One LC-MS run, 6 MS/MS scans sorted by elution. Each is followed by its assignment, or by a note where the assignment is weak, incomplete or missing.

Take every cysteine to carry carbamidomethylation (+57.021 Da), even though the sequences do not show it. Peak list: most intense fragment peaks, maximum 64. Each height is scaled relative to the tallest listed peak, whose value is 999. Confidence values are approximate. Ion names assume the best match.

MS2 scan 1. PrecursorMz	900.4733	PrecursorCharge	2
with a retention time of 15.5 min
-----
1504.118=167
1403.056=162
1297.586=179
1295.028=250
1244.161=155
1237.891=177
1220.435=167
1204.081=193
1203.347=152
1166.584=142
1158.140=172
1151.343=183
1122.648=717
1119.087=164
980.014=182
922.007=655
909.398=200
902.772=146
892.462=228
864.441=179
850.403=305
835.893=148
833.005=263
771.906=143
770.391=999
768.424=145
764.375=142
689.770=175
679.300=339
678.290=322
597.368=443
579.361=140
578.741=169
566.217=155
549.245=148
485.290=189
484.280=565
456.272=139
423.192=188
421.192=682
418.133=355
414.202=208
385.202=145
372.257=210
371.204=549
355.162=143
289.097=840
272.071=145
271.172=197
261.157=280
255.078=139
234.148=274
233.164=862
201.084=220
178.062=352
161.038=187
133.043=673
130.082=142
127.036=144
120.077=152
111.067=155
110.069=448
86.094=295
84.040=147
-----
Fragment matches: 86.094 = imm(L/I), 110.069 = imm(H), 133.043 = imm(C(cam)), 233.164 = a2, 234.148 = y2, 261.157 = b2, 355.162 = int(QEP), 371.204 = y3, 421.192 = b3, 484.280 = y4, 549.245 = b4, 579.361 = y5-H2O, 597.368 = y5, 678.290 = b5, 770.391 = y13++, 1122.648 = y10
Rank 1: FICQEPTDVIIIHSK - near certain, 99%
Modifications: only the fixed ones | Error: +1.8 ppm | Bond coverage: 8 of 14 | Organism: Sus scrofa | Precursor neutral mass: 1798.932 Da | Residues the ladder does not order: F1-I2, P6-I10, S14-K15

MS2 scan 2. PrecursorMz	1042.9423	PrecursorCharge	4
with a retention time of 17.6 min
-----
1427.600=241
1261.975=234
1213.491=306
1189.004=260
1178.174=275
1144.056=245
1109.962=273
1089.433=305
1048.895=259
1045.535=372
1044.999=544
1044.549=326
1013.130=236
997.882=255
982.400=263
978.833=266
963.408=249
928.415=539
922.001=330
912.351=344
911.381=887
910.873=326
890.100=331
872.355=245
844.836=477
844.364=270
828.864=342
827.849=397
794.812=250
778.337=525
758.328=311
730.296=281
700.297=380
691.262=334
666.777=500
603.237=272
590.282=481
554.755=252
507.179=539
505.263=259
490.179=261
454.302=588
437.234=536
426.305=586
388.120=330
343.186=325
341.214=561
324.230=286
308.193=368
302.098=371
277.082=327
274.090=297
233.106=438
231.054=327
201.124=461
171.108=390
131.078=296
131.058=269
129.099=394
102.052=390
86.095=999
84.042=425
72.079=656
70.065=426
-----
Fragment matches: 70.065 = imm(P), 72.079 = imm(V), 86.095 = imm(L/I), 171.108 = b2, 308.193 = int(PPL), 341.214 = b4, 426.305 = a5, 437.234 = int(PPLE), 454.302 = b5, 910.873 = y16++, 928.415 = b9, 982.400 = y8, 1048.895 = y18++, 1213.491 = y21++, 1427.600 = b14
Rank 1: LGLGIDEDDPTADDSSAAVTEEM[Oxidation]PPLEGDDDTSRM[Oxidation]EEVD - toss-up, 60%
Precursor neutral mass: 4167.740 Da

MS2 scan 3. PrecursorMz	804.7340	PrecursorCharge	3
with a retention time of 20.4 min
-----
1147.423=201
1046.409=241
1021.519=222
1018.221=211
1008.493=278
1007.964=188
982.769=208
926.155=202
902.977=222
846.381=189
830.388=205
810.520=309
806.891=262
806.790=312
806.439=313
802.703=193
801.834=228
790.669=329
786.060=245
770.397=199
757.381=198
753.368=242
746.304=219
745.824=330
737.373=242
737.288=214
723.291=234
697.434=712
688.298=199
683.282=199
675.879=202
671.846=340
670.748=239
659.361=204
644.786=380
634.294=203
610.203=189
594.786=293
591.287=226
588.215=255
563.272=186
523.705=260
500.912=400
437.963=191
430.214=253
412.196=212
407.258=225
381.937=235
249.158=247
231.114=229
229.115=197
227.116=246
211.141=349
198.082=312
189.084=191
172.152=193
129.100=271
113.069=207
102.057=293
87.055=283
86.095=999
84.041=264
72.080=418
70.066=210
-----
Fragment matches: 70.066 = imm(P), 72.080 = imm(V), 86.095 = imm(L/I), 87.055 = imm(N), 523.705 = b9++, 588.215 = b10++, 697.434 = y7, 801.834 = b14++, 810.520 = y8, 1046.409 = b9
Rank 1: DRENDSDDVESNLLLPAGIALR - toss-up, 60%
Precursor neutral mass: 2411.180 Da

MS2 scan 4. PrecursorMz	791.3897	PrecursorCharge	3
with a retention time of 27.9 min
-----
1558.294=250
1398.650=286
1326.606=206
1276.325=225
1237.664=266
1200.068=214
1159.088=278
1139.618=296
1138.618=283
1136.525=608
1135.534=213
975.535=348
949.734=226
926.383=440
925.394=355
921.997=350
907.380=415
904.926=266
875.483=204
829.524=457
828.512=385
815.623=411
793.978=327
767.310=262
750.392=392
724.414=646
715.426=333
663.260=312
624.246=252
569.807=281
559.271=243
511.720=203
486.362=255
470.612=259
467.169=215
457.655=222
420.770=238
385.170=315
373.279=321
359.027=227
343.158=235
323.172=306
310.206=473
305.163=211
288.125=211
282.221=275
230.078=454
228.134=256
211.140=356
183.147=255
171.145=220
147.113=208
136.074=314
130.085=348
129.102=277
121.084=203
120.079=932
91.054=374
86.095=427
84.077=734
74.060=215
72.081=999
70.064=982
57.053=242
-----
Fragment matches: 70.064 = imm(P), 72.081 = imm(V), 74.060 = y1++, 86.095 = imm(L/I), 120.079 = imm(F), 121.084 = imm(F) isotope, 129.102 = y1-H2O, 130.085 = y1-NH3, 136.074 = imm(Y), 147.113 = y1, 228.134 = int(LN), 230.078 = int(ND), 343.158 = int(LND), 373.279 = y3, 486.362 = y4, 569.807 = y9++, 624.246 = b6, 663.260 = b7-H2O, 715.426 = y6, 724.414 = y12++, 828.512 = y7, 907.380 = b9-H2O, 925.394 = b9, 1135.534 = b11, 1138.618 = y9, 1139.618 = y9 isotope, 1237.664 = y10
Rank 1: GTFCGTGPFPLVYM[Oxidation]LNDLLLK - very likely, 90%
Modifications: oxidation on M14 | Error: -20.4 ppm | Bond coverage: 9 of 20 | Precursor neutral mass: 2371.147 Da | Residues the ladder does not order: G1-T6, G7-F9, P10-L11, Y13-M14, N16-D17

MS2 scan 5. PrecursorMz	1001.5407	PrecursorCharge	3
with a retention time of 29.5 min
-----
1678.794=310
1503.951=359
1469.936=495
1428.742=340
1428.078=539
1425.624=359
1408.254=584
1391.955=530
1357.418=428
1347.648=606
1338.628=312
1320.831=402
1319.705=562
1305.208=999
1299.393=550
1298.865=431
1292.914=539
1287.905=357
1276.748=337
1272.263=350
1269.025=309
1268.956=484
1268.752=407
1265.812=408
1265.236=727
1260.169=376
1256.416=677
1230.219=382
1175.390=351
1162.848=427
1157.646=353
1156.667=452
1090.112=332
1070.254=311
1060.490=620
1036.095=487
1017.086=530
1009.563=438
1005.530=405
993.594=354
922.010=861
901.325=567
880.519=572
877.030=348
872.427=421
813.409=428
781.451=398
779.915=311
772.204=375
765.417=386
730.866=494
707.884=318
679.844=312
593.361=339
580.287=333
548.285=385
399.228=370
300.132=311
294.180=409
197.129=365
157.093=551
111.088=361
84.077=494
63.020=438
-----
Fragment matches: 548.285 = b5-H2O, 593.361 = y5, 730.866 = b14++, 781.451 = y7, 880.519 = y8, 993.594 = y9, 1005.530 = b19++, 1156.667 = y10, 1347.648 = b13, 1428.742 = b27++
Rank 1: VIHSELQGGNQSPITLTAYIVTSLLGYK - very likely, 90%
Modifications: none | Error: -4.0 ppm | Bond coverage: 8 of 27 | Precursor neutral mass: 3001.600 Da | Residues the ladder does not order: V1-P13, T15-A18, T22-S23, L24-Y27

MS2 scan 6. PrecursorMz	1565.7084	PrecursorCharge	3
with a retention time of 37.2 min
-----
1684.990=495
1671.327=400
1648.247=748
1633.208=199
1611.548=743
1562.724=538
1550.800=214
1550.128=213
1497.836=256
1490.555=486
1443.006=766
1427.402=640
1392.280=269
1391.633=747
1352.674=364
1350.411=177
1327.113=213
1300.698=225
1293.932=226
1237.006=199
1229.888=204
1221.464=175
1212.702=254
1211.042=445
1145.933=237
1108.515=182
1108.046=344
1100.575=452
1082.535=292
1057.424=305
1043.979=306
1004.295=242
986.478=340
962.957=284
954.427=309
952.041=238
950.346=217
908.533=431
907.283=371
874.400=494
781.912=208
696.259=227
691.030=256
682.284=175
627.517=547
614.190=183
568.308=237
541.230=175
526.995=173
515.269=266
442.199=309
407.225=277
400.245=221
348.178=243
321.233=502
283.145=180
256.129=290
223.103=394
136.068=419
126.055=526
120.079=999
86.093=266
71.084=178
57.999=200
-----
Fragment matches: 120.079 = imm(F), 256.129 = y4++, 986.478 = y8, 1057.424 = b9, 1082.535 = y9-NH3
Rank 1: PEETQTQDQPM[Oxidation]EEEEVETFAFQAEIAQLMSLIINTFYSNK - long shot, 30%; or PEETQTQDQPMEEEEVETFAFQAEIAQLM[Oxidation]SLIINTFYSNK - long shot, 25%
The fragments leave the site open.
Precursor neutral mass: 4694.103 Da

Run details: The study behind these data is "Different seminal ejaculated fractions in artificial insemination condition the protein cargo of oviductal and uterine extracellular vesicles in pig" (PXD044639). This sample is of Sus scrofa domesticus origin. The proteins underwent trypsin digestion. Fragmentation = CID.